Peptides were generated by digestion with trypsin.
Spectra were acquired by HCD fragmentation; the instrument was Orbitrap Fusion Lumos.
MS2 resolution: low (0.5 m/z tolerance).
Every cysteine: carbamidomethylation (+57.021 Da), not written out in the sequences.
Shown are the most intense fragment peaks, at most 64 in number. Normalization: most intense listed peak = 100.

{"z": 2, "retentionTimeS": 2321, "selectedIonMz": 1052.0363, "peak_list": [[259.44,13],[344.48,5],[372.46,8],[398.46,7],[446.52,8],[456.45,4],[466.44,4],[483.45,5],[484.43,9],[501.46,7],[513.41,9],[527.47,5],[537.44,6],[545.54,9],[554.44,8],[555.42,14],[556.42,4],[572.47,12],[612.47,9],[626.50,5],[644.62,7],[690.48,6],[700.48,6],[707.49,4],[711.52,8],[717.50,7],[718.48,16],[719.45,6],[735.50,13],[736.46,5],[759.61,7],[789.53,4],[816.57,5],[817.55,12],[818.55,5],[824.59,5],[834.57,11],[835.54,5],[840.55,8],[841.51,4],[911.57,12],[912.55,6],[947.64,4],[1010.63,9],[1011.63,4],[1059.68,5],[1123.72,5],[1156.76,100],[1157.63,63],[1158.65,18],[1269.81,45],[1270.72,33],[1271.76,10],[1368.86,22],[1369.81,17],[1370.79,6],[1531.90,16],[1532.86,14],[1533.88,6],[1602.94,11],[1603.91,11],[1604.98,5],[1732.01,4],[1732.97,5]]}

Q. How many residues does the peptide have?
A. Residues: 20.

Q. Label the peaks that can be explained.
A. b3 (259.44); a4 (344.48); b4 (372.46); y4 (446.52); b5-H2O (483.45); b5-NH3 (484.43); b5 (501.46); y5-H2O (527.47); y5 (545.54); b6-H2O (554.44); b6-NH3 (555.42); b6-NH3 isotope (556.42); b6 (572.47); y6 (644.62); a7 (707.49); b7-H2O (717.50); b7-NH3 (718.48); b7-NH3 isotope (719.45); b7 (735.50); b7 isotope (736.46); y7 (759.61); b8-H2O (816.57); b8-NH3 (817.55); b8-NH3 isotope (818.55); b8 (834.57); b8 isotope (835.54); b9 (947.64); y10 (1059.68); y11 (1156.76); y11 isotope (1157.63); y12 (1269.81); y12 isotope (1270.72); y13 (1368.86); y13 isotope (1369.81); y14 (1531.90); y14 isotope (1532.86); y15 (1602.94); y15 isotope (1603.91); y16 (1732.01); y16 isotope (1732.97)

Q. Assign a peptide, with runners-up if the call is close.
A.
- SGNLEAYVLPNADDVVEAVK (confidence 99%)

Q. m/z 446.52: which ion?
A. What appears at m/z 446.52 is y4, namely the last 4 residues (EAVK), charge 1+.